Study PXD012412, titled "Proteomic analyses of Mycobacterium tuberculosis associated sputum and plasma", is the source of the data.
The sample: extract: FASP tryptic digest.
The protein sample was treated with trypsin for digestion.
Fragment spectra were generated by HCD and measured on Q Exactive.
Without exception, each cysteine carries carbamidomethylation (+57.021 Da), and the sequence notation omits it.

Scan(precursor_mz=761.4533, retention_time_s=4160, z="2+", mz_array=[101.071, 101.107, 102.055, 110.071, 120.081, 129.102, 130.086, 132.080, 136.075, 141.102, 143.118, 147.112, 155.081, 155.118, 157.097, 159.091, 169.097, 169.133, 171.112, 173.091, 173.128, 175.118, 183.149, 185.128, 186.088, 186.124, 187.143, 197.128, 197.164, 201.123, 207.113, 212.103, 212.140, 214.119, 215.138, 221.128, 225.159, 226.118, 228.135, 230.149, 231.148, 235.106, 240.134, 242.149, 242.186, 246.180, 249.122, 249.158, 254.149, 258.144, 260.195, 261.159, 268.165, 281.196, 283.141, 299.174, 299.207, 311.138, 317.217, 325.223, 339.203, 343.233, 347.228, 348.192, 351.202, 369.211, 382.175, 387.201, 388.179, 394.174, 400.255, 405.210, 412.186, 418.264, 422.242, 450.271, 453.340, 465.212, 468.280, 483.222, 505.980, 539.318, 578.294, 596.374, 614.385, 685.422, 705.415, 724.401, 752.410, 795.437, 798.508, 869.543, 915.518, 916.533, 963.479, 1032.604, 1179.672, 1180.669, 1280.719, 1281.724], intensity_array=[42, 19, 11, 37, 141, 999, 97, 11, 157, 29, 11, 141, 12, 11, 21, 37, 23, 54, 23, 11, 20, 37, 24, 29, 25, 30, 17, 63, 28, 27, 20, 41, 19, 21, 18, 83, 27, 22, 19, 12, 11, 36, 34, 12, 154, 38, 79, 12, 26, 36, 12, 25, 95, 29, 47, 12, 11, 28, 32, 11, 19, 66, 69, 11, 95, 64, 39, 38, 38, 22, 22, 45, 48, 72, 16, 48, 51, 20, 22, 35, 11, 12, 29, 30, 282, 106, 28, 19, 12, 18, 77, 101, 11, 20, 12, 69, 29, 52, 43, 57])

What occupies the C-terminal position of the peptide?
That is lysine (K).

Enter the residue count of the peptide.
Number of residues: 14.

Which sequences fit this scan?
IKTFYALAPVATVK (firm)

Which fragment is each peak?
y1 at 147.112, y2 at 246.180, y3 at 347.228, y4 at 418.264, y6 at 614.385, y7 at 685.422, y8 at 798.508, y9 at 869.543, y10 at 1032.604, y11 at 1179.672, y12 at 1280.719, b2 at 242.186, b3 at 343.233, b6 at 724.401, y1-H2O at 129.102, y1-NH3 at 130.086, y4-H2O at 400.255, y6-H2O at 596.374, b2-NH3 at 225.159, b3-H2O at 325.223, int. APV at 268.165, int. APVA at 339.203, int. YAL at 348.192, int. PVAT at 369.211, int. FYA at 382.175, int. TFY-H2O at 394.174, int. TFY at 412.186, int. PVATV at 468.280, int. TFYA at 483.222, immonium K at 101.107, immonium F at 120.081, immonium Y at 136.075, y12 isotope at 1281.724